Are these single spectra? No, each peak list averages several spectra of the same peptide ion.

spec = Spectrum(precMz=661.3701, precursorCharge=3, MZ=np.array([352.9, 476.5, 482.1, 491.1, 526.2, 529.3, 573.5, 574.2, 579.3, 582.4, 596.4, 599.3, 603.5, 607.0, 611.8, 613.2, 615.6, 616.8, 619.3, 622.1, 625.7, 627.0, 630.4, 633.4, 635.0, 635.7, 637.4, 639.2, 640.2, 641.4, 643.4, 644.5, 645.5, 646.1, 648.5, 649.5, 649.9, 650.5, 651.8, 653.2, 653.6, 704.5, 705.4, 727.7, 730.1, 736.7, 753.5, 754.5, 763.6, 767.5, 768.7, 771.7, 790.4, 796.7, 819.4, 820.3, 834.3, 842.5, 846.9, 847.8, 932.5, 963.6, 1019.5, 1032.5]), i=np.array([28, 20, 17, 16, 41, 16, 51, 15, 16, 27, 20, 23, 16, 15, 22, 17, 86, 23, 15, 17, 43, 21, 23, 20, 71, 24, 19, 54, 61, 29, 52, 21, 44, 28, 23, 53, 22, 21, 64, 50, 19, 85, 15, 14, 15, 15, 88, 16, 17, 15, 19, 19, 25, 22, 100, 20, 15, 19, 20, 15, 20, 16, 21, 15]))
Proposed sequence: QIDVIALPISIDPGFIDR
Conf.: high
Also possible: none found
Modified residues: none
Formula: C91H148N22O27
Matched intensity: 37%
Source protein: Putative alpha,alpha-trehalose-phosphate synthase [UDP-forming] 106 kDa subunit (SPAC2E11.16c, O14081)
Taxon: Schizosaccharomyces pombe
Order not fixed by the main ion series: Q1-L7, P8-I9, P13-F15, I16-R18
Assignments: y7 at 819.4, b7 at 753.5, y11++ at 615.6, y6 at 704.5, b12++ or b6 at 640.2, b11-H2O++ at 573.5, b10++ at 526.2, y6++ at 352.9, b11++ at 582.4, b15++ at 790.4, y9 at 1019.5, y7 isotope at 820.3, y8 at 932.5, b9 at 963.6, b7 isotope at 754.5, y6 isotope at 705.4

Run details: The specimen is from Schizosaccharomyces pombe. Ion dissociation was performed by CID. Fragment tolerance: 0.5 m/z.